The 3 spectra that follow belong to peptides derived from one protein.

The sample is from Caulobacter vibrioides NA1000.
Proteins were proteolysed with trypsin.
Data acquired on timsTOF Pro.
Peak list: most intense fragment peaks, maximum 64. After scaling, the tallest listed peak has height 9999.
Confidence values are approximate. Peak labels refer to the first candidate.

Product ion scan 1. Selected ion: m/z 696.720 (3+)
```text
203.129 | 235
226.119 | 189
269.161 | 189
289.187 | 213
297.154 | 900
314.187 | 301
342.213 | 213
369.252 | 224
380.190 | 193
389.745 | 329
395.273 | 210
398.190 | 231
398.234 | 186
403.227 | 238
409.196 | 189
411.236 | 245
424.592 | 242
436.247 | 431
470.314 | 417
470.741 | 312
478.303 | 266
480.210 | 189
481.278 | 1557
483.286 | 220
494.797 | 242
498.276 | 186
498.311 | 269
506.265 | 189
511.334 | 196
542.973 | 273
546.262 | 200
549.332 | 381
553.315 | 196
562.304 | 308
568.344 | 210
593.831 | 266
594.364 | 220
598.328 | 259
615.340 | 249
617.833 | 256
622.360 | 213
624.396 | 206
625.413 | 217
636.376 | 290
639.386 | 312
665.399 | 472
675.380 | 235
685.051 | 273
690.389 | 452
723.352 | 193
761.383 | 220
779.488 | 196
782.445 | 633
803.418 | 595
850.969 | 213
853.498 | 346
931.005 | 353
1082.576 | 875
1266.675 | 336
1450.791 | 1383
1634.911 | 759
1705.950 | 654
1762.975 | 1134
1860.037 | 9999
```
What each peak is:
- y3 +AAK, 289.187
- y4 +N, 403.227
- y8, 803.418
- y9++ +H, 470.741
- y10++ +A, 506.265
- y11 +A, 1082.576
- y12++ +L, 598.328
- y13 +A, 1266.675
- y14++ +L, 690.389
- y15 +A, 1450.791
- y16++ +L, 782.445
- y17 +A, 1634.911
- y18 +A, 1705.950
- y18++, 853.498
- y19 +G, 1762.975
- y20 +P, 1860.037
- int(PGA), 226.119
- int(PGAA), 297.154
- int(HEL), 380.190
- int(PGAALA), 481.278
Candidate sequences:
1. VEPGAALALALAAHELGTNAAK [99%]

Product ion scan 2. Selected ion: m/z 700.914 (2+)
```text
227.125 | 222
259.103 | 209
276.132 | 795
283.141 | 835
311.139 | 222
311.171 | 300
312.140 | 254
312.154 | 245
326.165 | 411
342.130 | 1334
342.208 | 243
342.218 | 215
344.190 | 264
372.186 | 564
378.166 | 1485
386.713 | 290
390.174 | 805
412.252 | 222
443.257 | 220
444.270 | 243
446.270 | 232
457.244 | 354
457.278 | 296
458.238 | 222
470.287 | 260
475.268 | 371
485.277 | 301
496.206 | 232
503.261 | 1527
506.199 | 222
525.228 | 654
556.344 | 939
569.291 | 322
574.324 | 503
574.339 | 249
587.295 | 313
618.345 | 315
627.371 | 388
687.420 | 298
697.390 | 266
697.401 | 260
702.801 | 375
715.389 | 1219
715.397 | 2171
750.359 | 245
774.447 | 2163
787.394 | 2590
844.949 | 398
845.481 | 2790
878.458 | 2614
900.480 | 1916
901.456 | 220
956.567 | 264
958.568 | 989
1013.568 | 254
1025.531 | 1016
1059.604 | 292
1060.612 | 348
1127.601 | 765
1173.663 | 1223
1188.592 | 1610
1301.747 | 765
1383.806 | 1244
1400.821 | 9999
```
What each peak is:
- y4, 446.270
- y5 +Q, 574.324
- y6 +I, 687.420
- y7 +S, 774.447
- y8 +A, 845.481
- y9 +L, 958.568
- y10 +T, 1059.604
- y11 +N, 1173.663
- y12 +K, 1301.747
- b3 +VKN, 342.218
- b4 +T, 443.257
- b5 +L, 556.344
- b6 +A, 627.371
- b7-NH3, 697.390
- precursor, 1400.821
- int(KNT), 344.190
- int(KNTL), 457.278
- y10 iso1, 1060.612
Candidate sequences:
1. VKNTLASIQSIAR [99%]
Likely interfering peptide: DVYFYPEDVKK (2+), giving b3 378.166, b4 525.228, y5 618.345, y6 715.397, y7 878.458, y8 1025.531, y9 1188.592

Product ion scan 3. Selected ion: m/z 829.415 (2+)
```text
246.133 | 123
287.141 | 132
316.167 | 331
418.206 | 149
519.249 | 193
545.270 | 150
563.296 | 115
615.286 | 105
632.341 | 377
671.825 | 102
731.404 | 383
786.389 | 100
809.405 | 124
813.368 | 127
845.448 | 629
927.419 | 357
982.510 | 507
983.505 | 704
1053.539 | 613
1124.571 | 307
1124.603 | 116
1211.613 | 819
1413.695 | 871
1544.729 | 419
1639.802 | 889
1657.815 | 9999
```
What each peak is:
- y3 +NER, 418.206
- y4 +T, 519.249
- y5 +L, 632.341
- y6 +V, 731.404
- y7 +N, 845.448
- y8 +H, 982.510
- y9 +A, 1053.539
- y10 +A, 1124.571
- y11 +S, 1211.613
- y12++ +M, 671.825
- y13 +A, 1413.695
- y14 +M, 1544.729
- b3 +LMA, 316.167
- b8, 813.368
- b9 +N, 927.419
- precursor, 1657.815
Candidate sequences:
1. LMAMSAAHNVLTNER [99%]

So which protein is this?
histidine kinase (CCNA_03143, A0A0H3CBI6).

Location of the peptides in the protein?
VKNTLASIQSIAR (393-405), LMAMSAAHNVLTNER (425-439), VEPGAALALALAAHELGTNAAK (474-495).

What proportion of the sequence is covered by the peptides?
Covered: 50 of 589 residues = 8%.